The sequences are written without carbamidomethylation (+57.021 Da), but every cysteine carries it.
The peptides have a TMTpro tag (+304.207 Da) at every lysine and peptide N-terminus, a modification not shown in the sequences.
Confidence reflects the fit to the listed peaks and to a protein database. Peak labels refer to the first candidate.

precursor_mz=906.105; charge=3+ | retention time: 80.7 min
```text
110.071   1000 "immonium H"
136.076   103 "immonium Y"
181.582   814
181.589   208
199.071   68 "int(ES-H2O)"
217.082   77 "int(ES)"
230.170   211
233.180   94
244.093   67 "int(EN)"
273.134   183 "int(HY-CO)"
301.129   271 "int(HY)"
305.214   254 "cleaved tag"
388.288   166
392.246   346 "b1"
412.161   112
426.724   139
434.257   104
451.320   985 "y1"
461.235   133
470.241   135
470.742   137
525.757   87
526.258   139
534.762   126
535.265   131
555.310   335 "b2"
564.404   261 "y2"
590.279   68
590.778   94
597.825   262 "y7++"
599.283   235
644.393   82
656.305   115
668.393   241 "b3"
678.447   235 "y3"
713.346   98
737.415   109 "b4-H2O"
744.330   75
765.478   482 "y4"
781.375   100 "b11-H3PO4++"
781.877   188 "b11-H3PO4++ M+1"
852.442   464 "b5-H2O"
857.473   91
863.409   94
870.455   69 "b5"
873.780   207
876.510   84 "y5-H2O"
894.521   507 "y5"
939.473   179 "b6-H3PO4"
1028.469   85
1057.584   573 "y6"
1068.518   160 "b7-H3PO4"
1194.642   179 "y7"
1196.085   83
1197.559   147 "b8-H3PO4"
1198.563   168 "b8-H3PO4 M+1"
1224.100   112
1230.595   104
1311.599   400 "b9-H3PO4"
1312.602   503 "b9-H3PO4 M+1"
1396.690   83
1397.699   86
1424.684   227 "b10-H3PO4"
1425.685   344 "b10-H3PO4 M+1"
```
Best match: SYISDS[Phospho]EENIHYESNIK
Reliability: likely, 65%
Competing matches: SYIS[Phospho]DSEENIHYESNIK (unlikely, 30%)
Localization is not certain.
Protein match: Basal complex protein BCP1 (PF3D7_1436200, Q8ILA2)
Organism: Plasmodium falciparum

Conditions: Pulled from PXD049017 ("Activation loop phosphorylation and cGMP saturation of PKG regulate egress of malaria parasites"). The sample analysed here came from Plasmodium falciparum 3D7. The sample: strain: 3D7; material: schizonts; treatment: compound 2 for 2 h then washout for 15 min; extract: phosphopeptides (SMOAC TiO2 and Fe-NTA), high pH reversed-phase fraction; tmt mix: PKG-GFP control, pkg T695A and pkg T695E lines (rapamycin treated), 3 biological x 2 technical replicates; fraction: 4. Enzyme: trypsin. Acquisition details: instrument Orbitrap Eclipse, fragmentation HCD.